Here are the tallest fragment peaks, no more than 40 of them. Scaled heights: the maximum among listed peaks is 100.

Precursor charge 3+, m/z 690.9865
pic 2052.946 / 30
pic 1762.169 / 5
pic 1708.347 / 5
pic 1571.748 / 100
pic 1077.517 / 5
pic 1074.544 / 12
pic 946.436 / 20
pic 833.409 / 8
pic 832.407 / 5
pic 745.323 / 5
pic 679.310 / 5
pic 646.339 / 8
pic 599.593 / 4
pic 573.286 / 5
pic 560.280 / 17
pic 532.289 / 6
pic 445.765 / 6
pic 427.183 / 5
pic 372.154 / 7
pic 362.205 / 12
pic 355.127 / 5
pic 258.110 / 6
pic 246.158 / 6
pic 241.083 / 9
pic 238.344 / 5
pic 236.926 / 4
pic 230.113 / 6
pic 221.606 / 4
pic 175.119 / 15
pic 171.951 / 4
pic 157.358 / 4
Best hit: QENQPEEAAKDNANSAQAR
Confidence: high
Calculated mass: 2069.9362 Da | Precursor error: +0.7 ppm | Share of listed intensity explained: 62% | Cleavages seen: 10 of 18 | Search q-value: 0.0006 | Taxon: Enterobacter cloacae
Ion assignments:
175.119	y1+
230.113	a2+
241.083	b2-NH3+
246.158	y2+
258.110	b2+
355.127	b3-NH3+
372.154	b3+
427.183	internal PEEA
532.289	y5+
573.286	y11++
646.339	y6+
946.436	y9+
1074.544	y10+
1571.748	y15+

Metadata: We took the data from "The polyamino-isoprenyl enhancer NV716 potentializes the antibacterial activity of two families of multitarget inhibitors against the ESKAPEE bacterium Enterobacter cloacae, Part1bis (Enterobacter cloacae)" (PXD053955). Sample species: Enterobacter cloacae. Sample conditions: strain: ATCC 23355; material: cell lysate; extract: streptavidin enrichment of click-labelled proteins. Digestion enzyme: trypsin. Instrument | Q Exactive Plus. Fragment m/z values are singly charged equivalents where a charge could be assigned, and as recorded otherwise.